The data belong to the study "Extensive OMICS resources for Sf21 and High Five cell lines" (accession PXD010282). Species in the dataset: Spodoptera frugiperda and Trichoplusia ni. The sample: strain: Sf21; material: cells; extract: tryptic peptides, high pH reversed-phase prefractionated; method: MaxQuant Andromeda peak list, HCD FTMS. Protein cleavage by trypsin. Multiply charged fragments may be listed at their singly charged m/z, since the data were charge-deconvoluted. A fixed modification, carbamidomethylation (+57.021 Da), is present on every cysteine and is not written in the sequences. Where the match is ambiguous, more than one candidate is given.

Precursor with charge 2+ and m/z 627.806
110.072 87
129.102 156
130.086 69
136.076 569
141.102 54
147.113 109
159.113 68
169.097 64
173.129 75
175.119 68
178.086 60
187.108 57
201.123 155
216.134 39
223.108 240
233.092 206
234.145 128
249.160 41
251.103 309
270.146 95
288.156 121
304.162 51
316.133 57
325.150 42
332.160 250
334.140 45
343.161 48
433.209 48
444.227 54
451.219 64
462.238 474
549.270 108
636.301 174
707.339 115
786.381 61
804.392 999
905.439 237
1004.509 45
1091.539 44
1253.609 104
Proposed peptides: {"YSVTPASSPMSK": 0.99}
Monoisotopic mass: 1253.5962 Da
Measured neutral mass: 1253.597 Da
Order not fixed by the main ion series: P9-M10
Matched peaks: 147.113 y(1); 234.145 y(2); 462.238 y(4); 549.270 y(5); 636.301 y(6); 707.339 y(7); 804.392 y(8); 905.439 y(9); 1004.509 y(10); 1091.539 y(11); 251.103 b(2); 451.219 b(4); 129.102 y(1)-H2O; 130.086 y(1)-NH3; 216.134 y(2)-H2O; 444.227 y(4)-H2O; 786.381 y(8)-H2O; 233.092 b(2)-H2O; 332.160 b(3)-H2O; 433.209 b(4)-H2O; 223.108 a(2); 141.102 int PA-CO; 159.113 int SV-CO; 169.097 int PA; 173.129 int VT-CO; 187.108 int SV; 201.123 int VT; 270.146 int TPA; 288.156 int SVT; 316.133 int SPM; 343.161 int PASS; 136.076 imm Y